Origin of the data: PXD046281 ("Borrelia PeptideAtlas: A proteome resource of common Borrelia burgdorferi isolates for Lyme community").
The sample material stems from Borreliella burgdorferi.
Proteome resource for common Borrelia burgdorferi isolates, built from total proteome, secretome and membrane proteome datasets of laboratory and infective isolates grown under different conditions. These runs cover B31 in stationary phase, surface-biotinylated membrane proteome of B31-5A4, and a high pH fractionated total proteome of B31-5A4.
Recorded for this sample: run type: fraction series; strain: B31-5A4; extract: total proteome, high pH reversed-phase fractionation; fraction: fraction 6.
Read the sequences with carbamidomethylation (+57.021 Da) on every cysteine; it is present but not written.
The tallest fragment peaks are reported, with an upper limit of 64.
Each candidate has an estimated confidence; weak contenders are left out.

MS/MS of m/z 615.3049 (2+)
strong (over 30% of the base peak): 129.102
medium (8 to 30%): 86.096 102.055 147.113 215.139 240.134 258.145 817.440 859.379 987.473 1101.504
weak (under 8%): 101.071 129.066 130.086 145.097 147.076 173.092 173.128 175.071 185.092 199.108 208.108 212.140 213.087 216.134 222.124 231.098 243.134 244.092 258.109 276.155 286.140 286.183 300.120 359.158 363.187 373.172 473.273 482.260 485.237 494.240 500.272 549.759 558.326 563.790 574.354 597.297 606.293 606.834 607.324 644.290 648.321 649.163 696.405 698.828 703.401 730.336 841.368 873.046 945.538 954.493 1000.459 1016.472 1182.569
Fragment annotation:
y1: 147.11
y6: 859.38
y8: 1101.50
b6: 841.37
y1-H2O: 129.10
y1-NH3: 130.09
p-H2O²⁺: 606.29
immonium L/I: 86.10
immonium E: 102.06
Best hit: KIERS[Phospho]M[Oxidation]ELK, probable; or KIERS[Phospho]M[Oxidation]LEK, unlikely
The peaks leave doubt about the order of one residue pair.
Explained intensity: 42%; Backbone bonds with an ion: 4 of 8; Precursor neutral mass: 1228.595 Da; Order taken from the database: I2-E3, R4-M6, E7-L8